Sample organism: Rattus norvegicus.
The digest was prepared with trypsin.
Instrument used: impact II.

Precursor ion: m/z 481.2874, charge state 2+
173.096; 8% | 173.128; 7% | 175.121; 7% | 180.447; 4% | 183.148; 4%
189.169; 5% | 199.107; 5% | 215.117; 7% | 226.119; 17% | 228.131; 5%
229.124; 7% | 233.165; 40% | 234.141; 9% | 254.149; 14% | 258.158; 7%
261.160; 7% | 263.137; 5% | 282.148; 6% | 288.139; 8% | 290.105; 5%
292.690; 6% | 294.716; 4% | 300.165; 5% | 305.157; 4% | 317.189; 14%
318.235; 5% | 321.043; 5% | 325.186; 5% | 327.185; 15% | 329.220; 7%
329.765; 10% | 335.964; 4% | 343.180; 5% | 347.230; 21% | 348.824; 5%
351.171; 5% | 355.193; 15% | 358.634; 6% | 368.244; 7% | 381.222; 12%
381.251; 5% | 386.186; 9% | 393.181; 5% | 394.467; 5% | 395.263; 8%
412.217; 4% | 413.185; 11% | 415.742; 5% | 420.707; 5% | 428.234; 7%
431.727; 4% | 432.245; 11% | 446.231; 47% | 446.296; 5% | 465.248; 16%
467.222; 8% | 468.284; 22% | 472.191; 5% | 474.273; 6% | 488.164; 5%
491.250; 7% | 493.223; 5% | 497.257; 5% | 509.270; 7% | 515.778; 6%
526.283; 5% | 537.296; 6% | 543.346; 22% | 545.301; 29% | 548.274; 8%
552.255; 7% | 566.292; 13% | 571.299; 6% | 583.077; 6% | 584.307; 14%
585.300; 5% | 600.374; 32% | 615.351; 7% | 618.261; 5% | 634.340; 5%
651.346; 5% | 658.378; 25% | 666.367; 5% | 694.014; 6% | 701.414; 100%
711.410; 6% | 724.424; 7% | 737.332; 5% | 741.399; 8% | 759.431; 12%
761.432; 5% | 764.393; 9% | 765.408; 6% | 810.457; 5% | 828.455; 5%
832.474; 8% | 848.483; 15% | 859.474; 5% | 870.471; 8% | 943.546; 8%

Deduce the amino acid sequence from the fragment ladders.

The precursor appears at m/z 481.2874 with charge 2+; its neutral mass is 960.560 Da.

y series, read from the C-terminus, beginning at water plus a proton (19.018):
y2 234.141: +215.123 = a gap consistent with K + S
y3 347.230: +113.089 = L/I
y4 446.296: +99.066 = V
y5 543.346: +97.050 = P
y6 600.374: +57.028 = G
y7 701.414: +101.040 = T
y8 848.483: +147.069 = F
From the final y ion to the full peptide (MH+): 113.08 = L/I

Beginning at a proton (1.007), read the b ions from the N-terminus:
b2 261.160: +260.153 = a gap consistent with F + L/I
b ion 615.351: +354.191 = a gap, left open
From the last b ion to the whole peptide (MH+ - H2O): 328.21 = a gap, left open

That gives LFTGPVL{215.123}; these steps do not settle the rest. L is written for L/I.

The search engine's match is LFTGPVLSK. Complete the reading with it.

SK accounts for the 215.123 gap (calc. 215.127).
The whole peptide comes to 960.564 Da, against 960.560 measured.

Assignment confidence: very strong, 99%
Ion assignments:
233.165 → a2
234.141 → y2
254.149 → internal GPV
261.160 → b2
329.220 → y3-18
347.230 → y3
415.742 → y8-18^2
446.296 → y4
543.346 → y5
600.374 → y6
615.351 → b6
701.414 → y7
848.483 → y8